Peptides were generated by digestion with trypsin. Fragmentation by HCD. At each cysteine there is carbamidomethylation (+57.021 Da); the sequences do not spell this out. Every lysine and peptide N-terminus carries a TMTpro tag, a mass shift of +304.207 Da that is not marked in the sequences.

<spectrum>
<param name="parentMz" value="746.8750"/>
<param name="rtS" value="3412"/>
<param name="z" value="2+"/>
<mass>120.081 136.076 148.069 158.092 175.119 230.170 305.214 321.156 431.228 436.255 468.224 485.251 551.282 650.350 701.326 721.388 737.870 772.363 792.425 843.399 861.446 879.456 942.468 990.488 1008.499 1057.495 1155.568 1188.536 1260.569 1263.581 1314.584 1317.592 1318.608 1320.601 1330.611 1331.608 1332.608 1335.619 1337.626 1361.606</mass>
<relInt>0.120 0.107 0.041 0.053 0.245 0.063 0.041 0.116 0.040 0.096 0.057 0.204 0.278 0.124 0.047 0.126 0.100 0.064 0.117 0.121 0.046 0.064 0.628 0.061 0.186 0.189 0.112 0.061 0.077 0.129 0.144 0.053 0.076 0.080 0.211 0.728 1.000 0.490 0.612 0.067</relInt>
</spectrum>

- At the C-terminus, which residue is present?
  R, arginine.

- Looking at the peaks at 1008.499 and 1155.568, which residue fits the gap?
  The peaks are 147.069 apart, matching phenylalanine (F) with residue mass 147.068.

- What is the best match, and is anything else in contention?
  MDVAASEFYR
Chance of being right: 99%

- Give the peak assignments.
  175.119: y1, 485.251: y3, 701.326: y5, 772.363: y6, 843.399: y7, 942.468: y8, 1057.495: y9, 436.255: b1, 551.282: b2, 650.350: b3, 721.388: b4, 792.425: b5, 879.456: b6, 1008.499: b7, 1155.568: b8, 158.092: y1-17, 321.156: y2-17, 468.224: y3-17, 861.446: b6-18, 990.488: b7-18, 737.870: parent-18^2, 120.081: immonium F, 136.076: immonium Y, 305.214: tag ion

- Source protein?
  Gamma-enolase (Eno2, P17183), residues 244 to 253; the same sequence is also encoded elsewhere (other genes: 2).

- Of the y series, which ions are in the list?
  y1, y3, y5, y6, y7, y8 and y9.

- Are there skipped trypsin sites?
  Zero missed sites.

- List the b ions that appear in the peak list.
  b1, b2, b3, b4, b5, b6, b7 and b8.